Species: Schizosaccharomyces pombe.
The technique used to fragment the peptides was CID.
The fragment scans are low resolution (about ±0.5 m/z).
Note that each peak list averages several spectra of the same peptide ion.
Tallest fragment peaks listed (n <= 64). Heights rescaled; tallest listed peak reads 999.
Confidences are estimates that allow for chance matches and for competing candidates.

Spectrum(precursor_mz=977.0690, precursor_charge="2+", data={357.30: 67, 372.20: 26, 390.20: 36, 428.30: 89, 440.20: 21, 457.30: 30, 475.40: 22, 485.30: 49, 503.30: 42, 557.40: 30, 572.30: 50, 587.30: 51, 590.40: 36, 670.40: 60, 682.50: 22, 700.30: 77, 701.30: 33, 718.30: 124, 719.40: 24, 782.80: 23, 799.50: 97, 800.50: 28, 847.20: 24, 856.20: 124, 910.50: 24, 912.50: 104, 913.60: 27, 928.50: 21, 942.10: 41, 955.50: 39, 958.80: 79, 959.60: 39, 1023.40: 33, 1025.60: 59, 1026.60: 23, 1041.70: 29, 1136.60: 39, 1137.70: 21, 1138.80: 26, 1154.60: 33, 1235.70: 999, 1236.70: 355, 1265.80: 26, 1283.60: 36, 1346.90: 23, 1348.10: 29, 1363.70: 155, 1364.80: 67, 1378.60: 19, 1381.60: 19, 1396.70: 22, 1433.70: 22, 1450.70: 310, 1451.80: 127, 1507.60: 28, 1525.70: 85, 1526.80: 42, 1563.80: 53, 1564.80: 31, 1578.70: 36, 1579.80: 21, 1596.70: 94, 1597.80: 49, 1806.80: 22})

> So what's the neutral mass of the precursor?
1952.123 Da, the result of (m/z minus 1.00728) times 2.

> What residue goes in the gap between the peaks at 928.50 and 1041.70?
Gap 113.20: leucine or isoleucine (L/I), residue mass 113.08.

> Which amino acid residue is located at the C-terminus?
Lysine, K.

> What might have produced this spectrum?
  EIFISQPILLELEAPLK (99%)

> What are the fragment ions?
1235.70: y(11), 1236.70: y(11) M+1, 1450.70: y(13), 1363.70: y(12), 1451.80: y(13) M+1, 718.30: b(6), 856.20: y(15)²⁺, 912.50: y(8), 799.50: y(7), 1596.70: b(14), 428.30: y(4), 1525.70: b(13), 700.30: b(6)-H2O, 357.30: y(3), 1364.80: y(12) M+1, 670.40: y(6), 1025.60: y(9), 1563.80: y(14), 572.30: b(5)-H2O, 485.30: b(4)-H2O, 1597.80: b(14) M+1, 1526.80: b(13) M+1, 503.30: b(4), 1136.60: b(10)-H2O, 590.40: b(5), 1283.60: b(11), 390.20: b(3), 1578.70: b(14)-H2O, 1023.40: b(9)-H2O, 1154.60: b(10), 1564.80: y(14) M+1, 557.40: y(5), 1041.70: b(9), 800.50: y(7) M+1, 913.60: y(8) M+1, 1265.80: b(11)-H2O, 1138.80: y(10), 372.20: b(3)-H2O, 719.40: b(6) M+1, 910.50: b(8)-H2O, 1026.60: y(9) M+1, 1433.70: y(13)-NH3, 682.50: y(12)²⁺, 1396.70: b(12), 928.50: b(8), 1378.60: b(12)-H2O

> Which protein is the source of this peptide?
Serine/threonine-protein phosphatase PP1-1 (dis2, P13681), residues 43 to 59.

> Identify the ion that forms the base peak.
Peak m/z 1235.70 -> y(11): the last 11 residues (PILLELEAPLK), charge 1+.